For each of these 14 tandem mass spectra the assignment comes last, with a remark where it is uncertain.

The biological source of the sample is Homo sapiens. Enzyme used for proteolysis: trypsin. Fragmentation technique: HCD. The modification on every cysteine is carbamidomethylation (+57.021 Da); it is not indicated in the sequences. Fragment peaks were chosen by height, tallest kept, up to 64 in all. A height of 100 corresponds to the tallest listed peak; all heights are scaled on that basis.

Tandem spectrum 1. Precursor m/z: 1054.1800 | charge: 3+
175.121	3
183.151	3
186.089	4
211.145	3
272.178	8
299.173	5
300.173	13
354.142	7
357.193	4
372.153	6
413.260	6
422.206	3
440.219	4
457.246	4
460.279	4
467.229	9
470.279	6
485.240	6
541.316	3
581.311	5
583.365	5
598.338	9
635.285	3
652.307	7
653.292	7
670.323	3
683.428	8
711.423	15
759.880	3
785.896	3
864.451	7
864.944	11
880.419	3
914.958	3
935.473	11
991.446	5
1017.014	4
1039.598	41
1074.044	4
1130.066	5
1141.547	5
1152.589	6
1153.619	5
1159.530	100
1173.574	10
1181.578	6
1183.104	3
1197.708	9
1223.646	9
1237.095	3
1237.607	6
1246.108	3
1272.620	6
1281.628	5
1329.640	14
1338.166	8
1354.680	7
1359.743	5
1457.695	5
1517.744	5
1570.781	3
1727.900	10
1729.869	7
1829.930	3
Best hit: EGANINAQSQNGFTPLYMAAQENHIDVVK picked at isotope +1 (weak, 60%); or EGANINAQ[+0.9840]SQNGFTPLYMAAQENHIDVVK (very weak, 25%)
The extra dalton could be deamidation or an isotope peak.
Assignments under the best match: 1329.640 is y24-NH3^2 | 1727.900 is y15 | 1223.646 is y11 | 467.229 is b5-H2O | 1338.166 is y24^2 | 652.307 is b7-H2O | 864.451 is y15^2 | 354.142 is b4-H2O | 1354.680 is y12 | 653.292 is b7-NH3 | 485.240 is b5 | 372.153 is b4 | 1152.589 is y10 | 1272.620 is y23-NH3^2 | 1237.607 is y22-NH3^2+i | 1181.578 is y21^2 | 299.173 is ANI internal | 1457.695 is b27^2 | 1517.744 is y13 | 1074.044 is y19^2 | 460.279 is y4 | 457.246 is a5 | 1017.014 is y18^2 | 1237.095 is y22-NH3^2 | 914.958 is y16^2 | 670.323 is b7

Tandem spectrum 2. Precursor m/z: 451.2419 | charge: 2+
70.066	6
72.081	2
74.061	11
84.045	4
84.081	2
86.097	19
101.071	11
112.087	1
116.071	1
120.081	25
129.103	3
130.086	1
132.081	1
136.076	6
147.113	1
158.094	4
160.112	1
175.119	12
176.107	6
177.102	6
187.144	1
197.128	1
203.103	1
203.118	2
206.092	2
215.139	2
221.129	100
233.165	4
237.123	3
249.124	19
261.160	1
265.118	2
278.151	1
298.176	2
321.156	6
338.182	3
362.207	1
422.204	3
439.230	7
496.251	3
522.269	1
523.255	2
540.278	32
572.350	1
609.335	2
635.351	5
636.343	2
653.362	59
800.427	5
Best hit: TFLTTYR (very strong, 99%)
Calculated mass: 900.4705 Da
Precursor mass error: -1.4 ppm
Assignments: 221.129 is a2 | 653.362 is y5 | 540.278 is y4 | 120.081 is immonium F | 249.124 is b2 | 86.097 is immonium L/I | 175.119 is y1 | 74.061 is a1 | 439.230 is y3 | 136.076 is immonium Y | 321.156 is y2-NH3 | 635.351 is y5-H2O | 800.427 is y6 | 233.165 is FL-CO internal | 158.094 is y1-NH3 | 237.123 is TY-CO internal | 422.204 is y3-NH3 | 338.182 is y2 | 215.139 is LT internal | 265.118 is TY internal | 523.255 is y4-NH3 | 522.269 is y4-H2O | 261.160 is FL internal | 362.207 is b3 | 197.128 is LT-H2O internal | 112.087 is immonium R-NH3 | 203.103 is TT internal | 187.144 is LT-CO internal

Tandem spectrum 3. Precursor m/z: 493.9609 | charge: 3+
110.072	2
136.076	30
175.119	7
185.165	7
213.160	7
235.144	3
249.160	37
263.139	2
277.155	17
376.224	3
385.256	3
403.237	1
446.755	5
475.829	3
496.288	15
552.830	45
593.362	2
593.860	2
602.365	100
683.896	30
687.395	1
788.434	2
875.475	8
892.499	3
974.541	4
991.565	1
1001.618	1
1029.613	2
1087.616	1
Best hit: LYVLVSTYRPLR (very strong, 99%)
Calculated mass: 1478.8609 Da
Precursor mass error: -0.0 ppm
Assignments: 602.365 is y10^2 | 552.830 is y9^2 | 249.160 is a2 | 136.076 is immonium Y | 683.896 is y11^2 | 277.155 is b2 | 496.288 is y8^2 | 875.475 is y7-NH3 | 175.119 is y1 | 185.165 is VL-CO internal | 213.160 is VL internal | 446.755 is y7^2 | 974.541 is y8-NH3 | 235.144 is YV-CO internal | 376.224 is b3 | 892.499 is y7 | 385.256 is y3 | 263.139 is YV internal | 593.860 is y10-H2O^2+i | 593.362 is y10-H2O^2 | 687.395 is y5-NH3 | 403.237 is y6^2 | 991.565 is y8

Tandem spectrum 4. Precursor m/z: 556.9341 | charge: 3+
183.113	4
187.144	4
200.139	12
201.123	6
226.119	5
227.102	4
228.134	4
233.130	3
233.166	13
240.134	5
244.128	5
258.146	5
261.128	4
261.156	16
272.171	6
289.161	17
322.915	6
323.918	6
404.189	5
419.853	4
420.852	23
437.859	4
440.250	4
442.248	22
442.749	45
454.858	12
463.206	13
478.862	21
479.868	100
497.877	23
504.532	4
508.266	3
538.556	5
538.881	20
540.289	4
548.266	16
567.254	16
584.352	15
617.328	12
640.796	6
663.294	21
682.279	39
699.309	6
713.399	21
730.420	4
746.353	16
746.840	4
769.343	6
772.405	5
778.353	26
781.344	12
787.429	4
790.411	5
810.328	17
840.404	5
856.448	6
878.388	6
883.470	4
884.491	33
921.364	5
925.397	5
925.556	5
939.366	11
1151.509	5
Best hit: IFQKGESPVDYDGGR picked at isotope +1 (moderate, 70%); or IFQ[+0.9840]KGESPVDYDGGR (very weak, 20%)
The extra dalton could be deamidation or an isotope peak.
Assignments under the best match: 682.279 is y6 | 289.161 is y3 | 567.254 is y5 | 261.156 is b2 | 233.166 is a2 | 781.344 is y7 | 769.343 is y14-NH3^2 | 878.388 is y8 | 404.189 is y4 | 772.405 is b7-H2O | 1151.509 is y11 | 790.411 is b7

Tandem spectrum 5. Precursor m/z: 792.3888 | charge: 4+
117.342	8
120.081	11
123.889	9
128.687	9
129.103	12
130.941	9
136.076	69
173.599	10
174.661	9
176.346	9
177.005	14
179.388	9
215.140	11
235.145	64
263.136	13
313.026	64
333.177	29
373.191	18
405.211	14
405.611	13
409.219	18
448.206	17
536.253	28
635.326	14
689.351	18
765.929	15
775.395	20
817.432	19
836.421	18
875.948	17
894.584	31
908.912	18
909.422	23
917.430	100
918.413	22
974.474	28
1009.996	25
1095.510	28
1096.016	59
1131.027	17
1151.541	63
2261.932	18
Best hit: YVAAMVLSAAGDALGYYNGKWEFLQDGEK (strong, 90%)
Calculated mass: 3165.5117 Da
Precursor mass error: +4.5 ppm
Assignments: 917.430 is y15^2 | 136.076 is immonium Y | 235.145 is a2 | 1151.541 is y9 | 1096.016 is y19^2+i | 333.177 is y3 | 536.253 is b5 | 1095.510 is y19^2 | 817.432 is b8-H2O | 373.191 is VAAM internal | 689.351 is y6 | 908.912 is y15-NH3^2 | 836.421 is y7 | 1131.027 is y20^2 | 448.206 is y4 | 635.326 is b6 | 405.211 is b4 | 263.136 is b2 | 129.103 is y1-H2O | 120.081 is immonium F

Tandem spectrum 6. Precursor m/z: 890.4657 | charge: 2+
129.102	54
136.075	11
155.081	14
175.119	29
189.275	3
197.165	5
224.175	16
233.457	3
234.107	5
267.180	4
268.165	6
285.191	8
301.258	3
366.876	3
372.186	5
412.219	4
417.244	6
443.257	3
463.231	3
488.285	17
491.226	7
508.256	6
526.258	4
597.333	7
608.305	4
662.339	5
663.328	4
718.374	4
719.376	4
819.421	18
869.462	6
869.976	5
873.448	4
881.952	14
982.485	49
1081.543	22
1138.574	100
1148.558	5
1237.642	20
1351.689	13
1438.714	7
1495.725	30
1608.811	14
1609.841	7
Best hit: [+43.0058]-KLGSNVGVYTTEALER (very strong, 99%)
Calculated mass: 1778.9163 Da
Precursor mass error: +0.3 ppm
Assignments: 1138.574 is y10 | 982.485 is y8 | 1495.725 is y14 | 175.119 is y1 | 1081.543 is y9 | 1237.642 is y11 | 819.421 is y7 | 488.285 is y4 | 881.952 is prec-NH3^2 | 1608.811 is y15 | 1351.689 is y12 | 136.075 is immonium Y | 285.191 is b2 | 1438.714 is y13 | 268.165 is b2-NH3 | 417.244 is y3 | 372.186 is LGSN internal | 526.258 is b5-NH3 | 718.374 is y6 | 267.180 is b2-H2O | 412.219 is b4-NH3

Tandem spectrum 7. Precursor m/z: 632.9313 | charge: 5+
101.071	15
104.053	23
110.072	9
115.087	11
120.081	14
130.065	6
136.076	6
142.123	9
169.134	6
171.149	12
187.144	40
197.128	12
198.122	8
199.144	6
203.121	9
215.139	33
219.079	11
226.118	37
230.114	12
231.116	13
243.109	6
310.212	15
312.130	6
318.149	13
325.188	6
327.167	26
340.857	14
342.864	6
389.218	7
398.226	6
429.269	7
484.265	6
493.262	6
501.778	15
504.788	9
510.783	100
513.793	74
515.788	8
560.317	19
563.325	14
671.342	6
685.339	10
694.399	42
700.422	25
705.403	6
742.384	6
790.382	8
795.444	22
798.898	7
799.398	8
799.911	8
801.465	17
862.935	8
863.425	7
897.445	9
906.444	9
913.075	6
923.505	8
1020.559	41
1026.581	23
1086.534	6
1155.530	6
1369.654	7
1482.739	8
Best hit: LTITQFMNHPWINQSMVVPQTPLHTAR (very strong, 99%)
Calculated mass: 3159.6110 Da
Precursor mass error: +2.9 ppm
Assignments: 510.783 is y9^2 | 694.399 is y6 | 1020.559 is y9 | 187.144 is a2 | 226.118 is PQ internal | 215.139 is b2 | 327.167 is PQT internal | 104.053 is immonium M | 795.444 is y7 | 560.317 is y10^2 | 310.212 is b3-H2O | 501.778 is y9-H2O^2 | 101.071 is immonium Q | 120.081 is immonium F | 340.857 is y9^3 | 231.116 is MV internal | 318.149 is SMV internal | 230.114 is TQ internal | 197.128 is b2-H2O | 171.149 is VV-CO internal | 219.079 is SM internal | 685.339 is b11^2 | 897.445 is b15-H2O^2 | 203.121 is MV-CO internal | 906.444 is b15^2 | 110.072 is immonium H | 790.382 is b13-NH3^2 | 923.505 is y8 | 198.122 is PQ-CO internal | 799.398 is b13^2+i | 862.935 is b14^2 | 1482.739 is b12 | 429.269 is b4 | 389.218 is y7-H2O^2 | 798.898 is b13^2 | 1369.654 is b11 | 325.188 is VPQ internal | 484.265 is y4 | 243.109 is NQ internal | 1086.534 is b9 | 199.144 is VV internal | 398.226 is y7^2

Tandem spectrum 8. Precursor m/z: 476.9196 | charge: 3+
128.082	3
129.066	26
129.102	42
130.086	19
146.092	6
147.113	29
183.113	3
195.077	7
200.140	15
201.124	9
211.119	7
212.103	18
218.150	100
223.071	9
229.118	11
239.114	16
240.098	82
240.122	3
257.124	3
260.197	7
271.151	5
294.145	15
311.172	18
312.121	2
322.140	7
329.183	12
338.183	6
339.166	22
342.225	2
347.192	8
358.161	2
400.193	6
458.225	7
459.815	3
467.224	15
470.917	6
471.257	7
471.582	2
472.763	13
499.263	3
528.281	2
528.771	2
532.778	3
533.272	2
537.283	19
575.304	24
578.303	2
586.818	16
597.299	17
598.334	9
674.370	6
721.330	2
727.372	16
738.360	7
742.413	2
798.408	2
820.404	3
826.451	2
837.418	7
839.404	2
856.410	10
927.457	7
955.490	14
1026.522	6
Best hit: QQVENRVVEEAK (very strong, 99%)
Calculated mass: 1427.7369 Da
Precursor mass error: +0.1 ppm
Assignments: 218.150 is y2 | 240.098 is b2-NH3 | 129.102 is y1-H2O | 147.113 is y1 | 575.304 is y5 | 339.166 is b3-NH3 | 130.086 is y1-NH3 | 537.283 is y9^2 | 597.299 is b10-H2O^2 | 239.114 is b2-H2O | 586.818 is y10^2 | 200.140 is y2-H2O | 467.224 is b4-H2O | 472.763 is y8^2 | 329.183 is y3-H2O | 229.118 is VE internal | 201.124 is y2-NH3 | 347.192 is y3 | 738.360 is b6-NH3 | 837.418 is b7-NH3 | 458.225 is y4-H2O | 400.193 is ENR internal | 338.183 is b3-H2O | 470.917 is prec-H2O^3 | 674.370 is y6 | 271.151 is NR internal | 257.124 is b2 | 499.263 is VENR internal | 532.778 is b9-H2O^2 | 528.281 is y9-H2O^2 | 533.272 is b9-NH3^2 | 528.771 is y9-NH3^2 | 578.303 is y10-NH3^2 | 358.161 is VEE internal

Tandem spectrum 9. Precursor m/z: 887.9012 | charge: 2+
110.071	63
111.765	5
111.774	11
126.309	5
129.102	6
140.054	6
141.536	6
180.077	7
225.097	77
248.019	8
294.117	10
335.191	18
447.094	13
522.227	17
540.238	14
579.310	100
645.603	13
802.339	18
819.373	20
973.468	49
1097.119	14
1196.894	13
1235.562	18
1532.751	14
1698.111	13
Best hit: HSSLDFDHQEPFSTK (strong, 90%)
Calculated mass: 1773.7958 Da
Precursor mass error: -4.5 ppm
Assignments: 579.310 is y5 | 225.097 is b2 | 110.071 is immonium H | 973.468 is y8 | 819.373 is y14^2 | 335.191 is y3 | 802.339 is b7 | 1235.562 is y10 | 522.227 is b5-H2O | 540.238 is b5 | 294.117 is b3-H2O | 129.102 is y1-H2O

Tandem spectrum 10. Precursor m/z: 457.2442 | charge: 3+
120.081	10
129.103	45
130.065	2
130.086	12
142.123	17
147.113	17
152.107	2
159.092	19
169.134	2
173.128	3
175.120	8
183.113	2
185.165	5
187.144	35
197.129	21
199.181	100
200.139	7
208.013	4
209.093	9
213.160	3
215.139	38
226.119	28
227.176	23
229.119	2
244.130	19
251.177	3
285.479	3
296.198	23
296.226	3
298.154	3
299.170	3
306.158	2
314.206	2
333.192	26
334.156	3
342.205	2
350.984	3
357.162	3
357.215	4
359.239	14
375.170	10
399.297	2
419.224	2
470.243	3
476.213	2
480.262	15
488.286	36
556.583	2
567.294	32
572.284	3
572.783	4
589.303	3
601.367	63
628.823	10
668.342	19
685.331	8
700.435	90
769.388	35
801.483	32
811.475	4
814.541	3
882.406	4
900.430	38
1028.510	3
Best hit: LLDKMTTSFWK (very strong, 99%)
Calculated mass: 1368.7112 Da
Precursor mass error: -0.3 ppm
Assignments: 199.181 is a2 | 129.103 is y1-H2O | 900.430 is y7 | 769.388 is y6 | 567.294 is y4 | 333.192 is y2 | 227.176 is b2 | 159.092 is immonium W | 668.342 is y5 | 147.113 is y1 | 480.262 is y3 | 130.086 is y1-NH3 | 120.081 is immonium F | 628.823 is y10^2 | 375.170 is DKM internal | 572.783 is y9^2+i | 357.215 is LDK internal | 572.284 is y9^2 | 314.206 is a3 | 342.205 is b3

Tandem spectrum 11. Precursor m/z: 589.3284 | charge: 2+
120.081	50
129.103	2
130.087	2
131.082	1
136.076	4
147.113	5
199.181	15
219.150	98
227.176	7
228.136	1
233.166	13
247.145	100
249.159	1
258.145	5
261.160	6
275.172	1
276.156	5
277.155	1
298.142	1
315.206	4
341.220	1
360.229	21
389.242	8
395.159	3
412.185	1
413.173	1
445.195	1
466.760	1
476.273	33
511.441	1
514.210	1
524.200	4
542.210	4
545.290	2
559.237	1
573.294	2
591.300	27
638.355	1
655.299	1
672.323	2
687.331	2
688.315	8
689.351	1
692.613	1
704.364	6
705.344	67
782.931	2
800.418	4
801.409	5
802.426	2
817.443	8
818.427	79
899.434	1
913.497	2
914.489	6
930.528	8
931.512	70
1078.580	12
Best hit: VFIINN[+0.9840]SLEK (very strong, 98%)
Calculated mass: 1176.6390 Da
Precursor mass error: +2.7 ppm
Assignments: 247.145 is b2 | 219.150 is a2 | 818.427 is y7 | 931.512 is y8 | 705.344 is y6 | 120.081 is immonium F | 476.273 is y4 | 591.300 is y5 | 360.229 is b3 | 199.181 is II-CO internal | 233.166 is FI-CO internal | 1078.580 is y9 | 688.315 is y6-NH3 | 389.242 is y3 | 227.176 is II internal | 261.160 is FI internal | 914.489 is y8-NH3 | 147.113 is y1 | 276.156 is y2 | 258.145 is y2-H2O | 800.418 is y7-H2O | 129.103 is y1-H2O | 687.331 is y6-H2O | 913.497 is y8-H2O | 130.087 is y1-NH3 | 573.294 is y5-H2O | 228.136 is IN internal | 341.220 is IIN internal | 445.195 is N[+0.9840]SLE internal

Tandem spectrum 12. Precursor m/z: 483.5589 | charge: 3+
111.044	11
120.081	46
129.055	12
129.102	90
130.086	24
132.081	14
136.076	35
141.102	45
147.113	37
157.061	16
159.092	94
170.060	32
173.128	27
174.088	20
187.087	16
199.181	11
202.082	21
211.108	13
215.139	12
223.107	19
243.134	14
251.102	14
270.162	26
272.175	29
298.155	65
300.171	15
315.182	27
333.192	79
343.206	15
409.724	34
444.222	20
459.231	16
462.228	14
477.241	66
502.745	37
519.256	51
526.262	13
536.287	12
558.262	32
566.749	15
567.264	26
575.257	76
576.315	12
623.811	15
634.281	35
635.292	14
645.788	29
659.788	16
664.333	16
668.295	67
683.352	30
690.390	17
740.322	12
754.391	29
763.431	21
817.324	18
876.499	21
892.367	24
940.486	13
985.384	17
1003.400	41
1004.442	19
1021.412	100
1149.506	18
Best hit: LWKEEEDGQ[+0.9840]WK (very strong, 99%)
Calculated mass: 1447.6620 Da
Precursor mass error: -4.9 ppm
Assignments: 1021.412 is y8 | 159.092 is immonium W | 129.102 is y1-H2O | 333.192 is y2 | 575.257 is y9^2 | 668.295 is y10^2 | 519.256 is y4 | 1003.400 is y8-H2O | 147.113 is y1 | 634.281 is y5 | 272.175 is a2 | 315.182 is y2-H2O | 130.086 is y1-NH3 | 892.367 is y7 | 444.222 is y3-H2O | 223.107 is y3-NH3^2 | 1149.506 is y9 | 659.788 is y10-NH3^2 | 300.171 is b2 | 566.749 is y9-NH3^2

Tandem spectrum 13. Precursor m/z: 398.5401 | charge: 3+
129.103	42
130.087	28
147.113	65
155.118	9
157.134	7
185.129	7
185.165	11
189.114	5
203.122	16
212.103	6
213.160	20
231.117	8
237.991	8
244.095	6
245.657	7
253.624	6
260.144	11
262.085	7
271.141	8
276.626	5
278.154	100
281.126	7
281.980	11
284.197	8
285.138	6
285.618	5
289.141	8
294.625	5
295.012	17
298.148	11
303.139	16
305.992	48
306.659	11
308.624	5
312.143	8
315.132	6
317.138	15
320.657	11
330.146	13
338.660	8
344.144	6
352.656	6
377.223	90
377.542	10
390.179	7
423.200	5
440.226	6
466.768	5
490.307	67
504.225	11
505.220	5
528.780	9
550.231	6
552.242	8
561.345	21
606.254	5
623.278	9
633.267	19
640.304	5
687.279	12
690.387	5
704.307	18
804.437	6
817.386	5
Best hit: M[+15.9949]NKNEAIVMK (very strong, 99%)
Calculated mass: 1192.5944 Da
Precursor mass error: +3.4 ppm
Assignments: 278.154 is y2 | 377.223 is y3 | 490.307 is y4 | 147.113 is y1 | 129.103 is y1-H2O | 130.087 is y1-NH3 | 561.345 is y5 | 213.160 is IV internal | 633.267 is b5 | 704.307 is b6 | 203.122 is VM-CO internal | 317.138 is b5^2 | 687.279 is b6-NH3 | 504.225 is b4 | 260.144 is y2-H2O | 185.165 is IV-CO internal | 284.197 is AIV internal | 231.117 is VM internal | 390.179 is b3 | 157.134 is AI-CO internal | 245.657 is y4^2 | 185.129 is AI internal | 262.085 is b2 | 315.132 is NEA internal | 352.656 is b6^2 | 440.226 is b4-CH4SO | 244.095 is NE internal | 804.437 is y7 | 344.144 is b6-NH3^2 | 189.114 is y3^2 | 308.624 is b5-NH3^2 | 640.304 is b6-CH4SO | 466.768 is y8^2 | 690.387 is y6 | 817.386 is b7

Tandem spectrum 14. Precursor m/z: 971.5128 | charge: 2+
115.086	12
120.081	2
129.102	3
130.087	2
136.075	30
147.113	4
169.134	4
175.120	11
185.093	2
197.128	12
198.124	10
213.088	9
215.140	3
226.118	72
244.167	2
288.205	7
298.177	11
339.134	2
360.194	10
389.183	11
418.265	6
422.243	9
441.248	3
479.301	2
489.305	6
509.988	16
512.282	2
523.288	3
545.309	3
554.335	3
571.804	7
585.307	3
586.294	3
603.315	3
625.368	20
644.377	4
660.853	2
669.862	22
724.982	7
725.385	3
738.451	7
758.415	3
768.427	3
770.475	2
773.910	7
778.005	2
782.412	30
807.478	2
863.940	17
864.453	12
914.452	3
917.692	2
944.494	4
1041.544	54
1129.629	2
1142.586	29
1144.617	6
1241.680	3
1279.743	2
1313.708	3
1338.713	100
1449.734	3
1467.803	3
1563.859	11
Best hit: LTYPQPVTPWNVQELR picked at isotope +1 (strong, 90%)
Calculated mass: 1940.0156 Da
Assignments: 1338.713 is y11 | 226.118 is PQ internal | 1041.544 is y8 | 136.075 is immonium Y | 782.412 is y13^2 | 1142.586 is y9 | 669.862 is y11^2 | 863.940 is y14^2 | 197.128 is b2-H2O | 1563.859 is y13 | 298.177 is PVT internal | 175.120 is y1 | 389.183 is YPQ internal | 198.124 is PQ-CO internal | 360.194 is b3-H2O | 422.243 is PQPV internal | 288.205 is y2 | 773.910 is y13-NH3^2 | 571.804 is y9^2 | 644.377 is y5 | 944.494 is y7 | 758.415 is y6 | 603.315 is b5 | 1449.734 is y12-NH3 | 725.385 is y12-NH3^2 | 215.140 is b2 | 545.309 is y4 | 523.288 is PQPVT internal | 586.294 is b5-NH3 | 1241.680 is y10 | 585.307 is b5-H2O | 660.853 is y11-H2O^2 | 512.282 is y8-H2O^2